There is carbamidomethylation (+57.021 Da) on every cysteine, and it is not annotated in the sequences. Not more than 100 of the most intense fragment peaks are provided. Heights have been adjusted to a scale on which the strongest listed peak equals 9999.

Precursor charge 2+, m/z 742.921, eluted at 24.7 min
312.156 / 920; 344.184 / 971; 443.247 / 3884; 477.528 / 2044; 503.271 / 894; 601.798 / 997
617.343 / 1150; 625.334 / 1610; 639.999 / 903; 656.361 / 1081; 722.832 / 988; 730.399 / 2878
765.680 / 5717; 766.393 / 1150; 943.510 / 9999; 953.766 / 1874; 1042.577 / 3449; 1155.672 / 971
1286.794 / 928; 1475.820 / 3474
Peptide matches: {"VTEIVNVLDVEVR": "strong, 90%"}
Formula: C65H113N17O22
Theoretical neutral mass: 1483.8246 Da
Intensity explained: 51%
Bond coverage: 5 of 12
Neutral mass: 1483.827 Da
Order not shown by the fragments: V1-E3, L8-R13
Peak assignments: 730.399 y6, 943.510 y8 +NV, 1042.577 y9 +V, 1155.672 y10 +I, 443.247 b4, 656.361 b6 +VN, 312.156 b3-H2O

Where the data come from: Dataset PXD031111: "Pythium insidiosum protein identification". The sample is from Pythium sp. PV So7. Experimental condition: strain: Pi-S; material: cell-free culture filtrate; medium: Sabouraud dextrose broth; time: 7 days; treatment: 37 °C (body temperature). The proteins underwent trypsin digestion. Instrument for these spectra: Bruker Daltonics micrOTOF series.